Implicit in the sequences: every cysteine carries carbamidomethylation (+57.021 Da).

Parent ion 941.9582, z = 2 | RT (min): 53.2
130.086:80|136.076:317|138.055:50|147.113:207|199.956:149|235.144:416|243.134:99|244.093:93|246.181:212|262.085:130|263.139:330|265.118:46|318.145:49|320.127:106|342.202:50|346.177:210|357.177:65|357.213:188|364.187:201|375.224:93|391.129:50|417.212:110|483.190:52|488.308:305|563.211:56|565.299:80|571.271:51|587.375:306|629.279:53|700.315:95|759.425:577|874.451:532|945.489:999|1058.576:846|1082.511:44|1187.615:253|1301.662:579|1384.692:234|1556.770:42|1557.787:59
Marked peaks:
m/z 130.086: y1-NH3+
m/z 136.076: immonium Y
m/z 147.113: y1+
m/z 235.144: a2+
m/z 243.134: internal-EL
m/z 244.093: internal-NE
m/z 246.181: y2+
m/z 262.085: internal-M(+15.99)N
m/z 263.139: b2+
m/z 265.118: internal-YT
m/z 320.127: internal-TAM(+15.99)
m/z 342.202: internal-VLE
m/z 346.177: b3-H2O+
m/z 357.177: internal-NEL
m/z 357.213: y3-H2O+
m/z 364.187: b3+
m/z 375.224: y3+
m/z 391.129: internal-M(+15.99)NE
m/z 417.212: b4-H2O+
m/z 483.190: internal-YTAM(+15.99)
m/z 488.308: y4+
m/z 587.375: y5+
m/z 759.425: y7+
m/z 874.451: y8+
m/z 945.489: y9+
m/z 1058.576: y10+
m/z 1187.615: y11+
m/z 1301.662: y12+
m/z 1384.692: y13-CH4SO+
Peptide call: VYTAM(+15.99)NELADGDVLEVK [confident]
Modified residues: oxidation on M5; Formula: C81H131N19O30S; Calculated mass: 1881.9030 Da; Precursor error: -0.6 ppm; Intensity explained: 91%; Bonds covered: 13 of 16; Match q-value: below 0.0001; Protein match: Pyridine nucleotide-disulfide oxidoreductase (FUT82_17000, A0A0B7GSM5); Neutral mass: 1881.902 Da

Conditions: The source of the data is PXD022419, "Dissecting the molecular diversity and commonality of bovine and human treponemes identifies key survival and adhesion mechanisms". Sample conditions: organism: Treponema phagedenis; material: cell pellet. The sample was digested using trypsin. Spectrometer: Q Exactive.